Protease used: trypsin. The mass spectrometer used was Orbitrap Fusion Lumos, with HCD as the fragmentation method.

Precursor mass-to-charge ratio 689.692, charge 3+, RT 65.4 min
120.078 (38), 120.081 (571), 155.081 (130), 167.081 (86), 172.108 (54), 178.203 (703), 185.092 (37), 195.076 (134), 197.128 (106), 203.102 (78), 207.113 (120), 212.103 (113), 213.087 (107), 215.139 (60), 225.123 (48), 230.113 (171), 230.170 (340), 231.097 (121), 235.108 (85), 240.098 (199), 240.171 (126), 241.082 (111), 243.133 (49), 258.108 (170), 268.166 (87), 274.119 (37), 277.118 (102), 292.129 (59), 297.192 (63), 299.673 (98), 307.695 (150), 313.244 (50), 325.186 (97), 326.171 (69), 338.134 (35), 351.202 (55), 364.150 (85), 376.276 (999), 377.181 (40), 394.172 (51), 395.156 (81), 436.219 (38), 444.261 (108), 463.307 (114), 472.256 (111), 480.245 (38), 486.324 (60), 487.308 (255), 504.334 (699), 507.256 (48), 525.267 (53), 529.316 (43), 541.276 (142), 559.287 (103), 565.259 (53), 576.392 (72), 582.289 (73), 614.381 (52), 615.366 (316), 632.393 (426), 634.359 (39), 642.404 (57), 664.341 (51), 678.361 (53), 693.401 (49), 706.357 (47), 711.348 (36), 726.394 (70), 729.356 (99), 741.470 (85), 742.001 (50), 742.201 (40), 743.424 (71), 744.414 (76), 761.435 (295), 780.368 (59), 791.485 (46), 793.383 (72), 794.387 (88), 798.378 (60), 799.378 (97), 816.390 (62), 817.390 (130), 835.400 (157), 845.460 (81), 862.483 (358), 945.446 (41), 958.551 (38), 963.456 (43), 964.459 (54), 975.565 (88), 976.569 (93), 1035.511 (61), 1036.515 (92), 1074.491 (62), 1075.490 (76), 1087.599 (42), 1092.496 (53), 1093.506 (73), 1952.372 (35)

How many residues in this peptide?
Residue count: 16.

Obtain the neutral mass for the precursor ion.
Computed: 2066.054 Da. Method: (m/z − 1.00728) × 3.

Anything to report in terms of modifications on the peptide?
Yes, list a TMT 6/10/11-plex tag on K16.

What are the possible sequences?
QEPGLGFSFELTEQQK(tmt)
Posterior probability: 99%

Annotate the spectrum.
immonium F: 120.081
int. PG: 155.081
int. LT-H2O: 197.128
int. TE-CO: 203.102
int. FS-CO: 207.113
int. TE-H2O: 213.087
int. LT: 215.139
int. EL-H2O: 225.123
a2+: 230.113
tag ion: 230.170
int. TE: 231.097
int. FS: 235.108
b2-H2O+: 240.098
b2-NH3+: 241.082
int. EL: 243.133
b2+: 258.108
int. PGL: 268.166
int. GFS-H2O: 274.119
int. FE: 277.118
int. GFS: 292.129
int. PGLG: 325.186
b3-NH3+: 338.134
int. SFE: 364.150
y1+: 376.276
b4-H2O+: 394.172
b4-NH3+: 395.156
int. PGLGF: 472.256
y2-H2O+: 486.324
y2-NH3+: 487.308
y2+: 504.334
b5-H2O+: 507.256
b5+: 525.267
int. PGLGFS: 559.287
b6-NH3+: 565.259
b6+: 582.289
y3-H2O+: 614.381
y3-NH3+: 615.366
y3+: 632.393
b7-H2O+: 711.348
b7+: 729.356
y4-H2O+: 743.424
y4-NH3+: 744.414
y4+: 761.435
b8-H2O+: 798.378
b8+: 816.390
y5-NH3+: 845.460
y5+: 862.483
b9-H2O+: 945.446
b9+: 963.456
y6+: 975.565
y6+ M+1: 976.569
b10-H2O+: 1074.491
b10-H2O+ M+1: 1075.490
b10+: 1092.496

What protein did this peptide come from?
Medium-chain specific acyl-CoA dehydrogenase, mitochondrial (Acadm, P45952), residues 31 to 46.

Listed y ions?
y1, y2, y3, y4, y5 and y6.